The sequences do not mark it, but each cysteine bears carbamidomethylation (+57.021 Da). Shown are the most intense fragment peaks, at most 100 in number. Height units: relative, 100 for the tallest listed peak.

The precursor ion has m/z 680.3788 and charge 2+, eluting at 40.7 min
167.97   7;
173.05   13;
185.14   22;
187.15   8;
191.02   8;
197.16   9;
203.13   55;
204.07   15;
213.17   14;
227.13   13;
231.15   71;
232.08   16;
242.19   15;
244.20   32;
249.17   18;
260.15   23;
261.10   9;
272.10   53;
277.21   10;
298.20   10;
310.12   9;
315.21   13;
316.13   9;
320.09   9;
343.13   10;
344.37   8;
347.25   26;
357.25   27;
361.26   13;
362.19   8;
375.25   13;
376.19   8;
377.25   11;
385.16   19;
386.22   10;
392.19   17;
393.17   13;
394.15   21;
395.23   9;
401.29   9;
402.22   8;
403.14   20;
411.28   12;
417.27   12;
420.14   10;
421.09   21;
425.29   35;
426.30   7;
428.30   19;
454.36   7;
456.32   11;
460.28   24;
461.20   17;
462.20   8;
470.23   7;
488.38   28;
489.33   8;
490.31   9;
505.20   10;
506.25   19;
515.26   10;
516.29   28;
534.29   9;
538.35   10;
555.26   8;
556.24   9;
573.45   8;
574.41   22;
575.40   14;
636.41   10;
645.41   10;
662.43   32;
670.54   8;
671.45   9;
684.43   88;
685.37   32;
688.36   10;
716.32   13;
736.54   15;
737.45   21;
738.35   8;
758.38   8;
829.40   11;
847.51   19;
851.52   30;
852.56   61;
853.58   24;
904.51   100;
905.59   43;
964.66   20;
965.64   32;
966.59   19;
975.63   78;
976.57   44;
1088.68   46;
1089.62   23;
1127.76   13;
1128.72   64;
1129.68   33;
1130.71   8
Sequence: N[Deamidated]GVLAGYPVLDLK
P(correct): 0.98
Molecular formula: C63H102N14O19 | Calculated monoisotopic mass: 1358.7446 Da
Marked peaks: 173.05 is b(2); 242.19 is y(2)-H2O; 244.20 is a(3); 260.15 is y(2); 272.10 is b(3); 357.25 is a(4) or y(3)-H2O; 375.25 is y(3); 385.16 is b(4); 428.30 is a(5); 456.32 is b(5); 470.23 is y(4)-H2O; 488.38 is y(4) or y(9)^2+; 671.45 is prec-H2O^2+; 684.43 is y(6); 685.37 is y(6) isotope; 847.51 is y(7); 904.51 is y(8); 905.59 is y(8) isotope; 975.63 is y(9); 976.57 is y(9) isotope; 1088.68 is y(10); 1089.62 is y(10) isotope

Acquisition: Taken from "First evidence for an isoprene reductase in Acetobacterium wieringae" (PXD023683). Sample details: organism: enrichment culture (Acetobacterium wieringae and Comamonas sp.); material: cells; medium: H2/bicarbonate minimal medium; treatment: isoprene; time: 10 days. Peptides were produced with trypsin as the protease. Fragment spectra were generated by HCD and measured on Orbitrap Fusion Lumos. Fragment tolerance: 0.5 m/z.